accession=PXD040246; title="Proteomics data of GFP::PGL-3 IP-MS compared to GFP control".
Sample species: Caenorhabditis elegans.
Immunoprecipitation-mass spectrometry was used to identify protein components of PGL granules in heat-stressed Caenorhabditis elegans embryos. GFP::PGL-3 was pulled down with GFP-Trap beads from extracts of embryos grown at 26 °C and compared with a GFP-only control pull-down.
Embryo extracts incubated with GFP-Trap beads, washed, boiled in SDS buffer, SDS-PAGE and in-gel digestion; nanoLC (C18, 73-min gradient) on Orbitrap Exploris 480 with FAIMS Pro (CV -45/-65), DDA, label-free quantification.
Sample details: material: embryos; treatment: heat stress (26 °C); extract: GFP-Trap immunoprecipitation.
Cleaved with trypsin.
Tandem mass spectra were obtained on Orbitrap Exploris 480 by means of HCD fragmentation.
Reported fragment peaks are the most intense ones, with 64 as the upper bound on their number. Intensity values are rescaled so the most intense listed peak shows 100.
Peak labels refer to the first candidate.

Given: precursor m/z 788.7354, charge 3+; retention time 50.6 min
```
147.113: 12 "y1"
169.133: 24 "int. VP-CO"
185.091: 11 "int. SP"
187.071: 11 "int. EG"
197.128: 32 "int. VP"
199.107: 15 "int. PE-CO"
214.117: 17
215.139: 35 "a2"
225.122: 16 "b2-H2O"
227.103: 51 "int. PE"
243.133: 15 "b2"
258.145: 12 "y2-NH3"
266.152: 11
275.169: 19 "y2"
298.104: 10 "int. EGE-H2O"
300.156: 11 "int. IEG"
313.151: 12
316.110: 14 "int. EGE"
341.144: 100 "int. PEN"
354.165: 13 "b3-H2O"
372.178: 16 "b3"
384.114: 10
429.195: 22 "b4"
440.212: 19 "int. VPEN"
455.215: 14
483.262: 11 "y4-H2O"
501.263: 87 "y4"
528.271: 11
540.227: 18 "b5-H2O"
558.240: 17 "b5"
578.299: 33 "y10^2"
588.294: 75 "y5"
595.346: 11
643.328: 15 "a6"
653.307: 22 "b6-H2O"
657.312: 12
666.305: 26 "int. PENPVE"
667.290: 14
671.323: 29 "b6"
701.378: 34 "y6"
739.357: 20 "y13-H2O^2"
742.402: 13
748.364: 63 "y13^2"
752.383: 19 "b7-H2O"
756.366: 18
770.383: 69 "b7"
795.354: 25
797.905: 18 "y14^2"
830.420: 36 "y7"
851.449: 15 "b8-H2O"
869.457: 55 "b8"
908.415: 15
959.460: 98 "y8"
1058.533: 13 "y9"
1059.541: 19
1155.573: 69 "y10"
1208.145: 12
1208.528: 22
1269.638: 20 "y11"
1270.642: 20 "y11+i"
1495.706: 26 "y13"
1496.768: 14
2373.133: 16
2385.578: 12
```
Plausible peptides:
- EIEGELVVPENPVEEISPEQK, high, 99%
PTMs: none; Precursor mass error: +4.2 ppm; Cleavages seen: 17 of 20; Precursor neutral mass: 2363.184 Da; Residues the ladder does not order: E1-I2, P9-E10, P18-E19